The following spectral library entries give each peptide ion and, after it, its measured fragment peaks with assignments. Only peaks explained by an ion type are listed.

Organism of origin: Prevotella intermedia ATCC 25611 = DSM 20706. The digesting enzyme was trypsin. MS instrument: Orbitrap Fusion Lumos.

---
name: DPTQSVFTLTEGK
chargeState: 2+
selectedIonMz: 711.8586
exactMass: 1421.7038
ms2:
  101.071: 8  # Imm-Q
  102.055: 9  # Imm-E
  120.081: 28  # Imm-F
  129.102: 35  # y1-H2O
  130.086: 15  # y1-NH3
  147.113: 30  # y1
  185.092: 42  # a2
  204.134: 26  # y2
  213.087: 41  # b2
  230.114: 18  # TQ internal
  296.124: 26  # b3-H2O
  314.135: 42  # b3
  315.167: 12  # y3-H2O
  333.177: 16  # y3
  424.182: 18  # b4-H2O
  434.225: 43  # y4
  442.193: 12  # b4
  511.212: 8  # b5-H2O
  529.226: 14  # b5
  547.308: 15  # y5
  596.814: 13  # y11-H2O²⁺
  610.282: 13  # b6-H2O
  648.356: 32  # y6
  654.346: 14  # y12²⁺
  775.363: 12  # b7
  777.416: 9  # y7-H2O
  795.425: 77  # y7
  894.494: 42  # y8
  963.509: 10  # y9-H2O
  981.525: 100  # y9
  1092.559: 29  # y10-NH3
  1109.584: 30  # y10
  1210.629: 34  # y11
Confidence: 99%

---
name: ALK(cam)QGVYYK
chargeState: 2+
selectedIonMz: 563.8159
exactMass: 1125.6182
ms2:
  84.080: 19  # Imm-K-NH3
  86.096: 21  # Imm-L/I
  101.107: 8  # Imm-K
  129.102: 80  # y1-H2O
  130.086: 37  # y1-NH3
  136.076: 100  # Imm-Y
  147.113: 95  # y1
  157.133: 81  # a2
  185.128: 17  # b2
  292.166: 12  # y2-H2O
  310.176: 58  # y2
  320.159: 11  # GVY internal
  470.271: 16  # K(cam)QGV internal
  471.757: 70  # y7²⁺
  473.240: 38  # y3
  528.299: 28  # y8²⁺
  629.330: 49  # y5
  654.393: 42  # b6
  740.365: 38  # y6-NH3
  757.388: 51  # y6
  817.457: 38  # b7
  942.505: 71  # y7
Confidence: 90%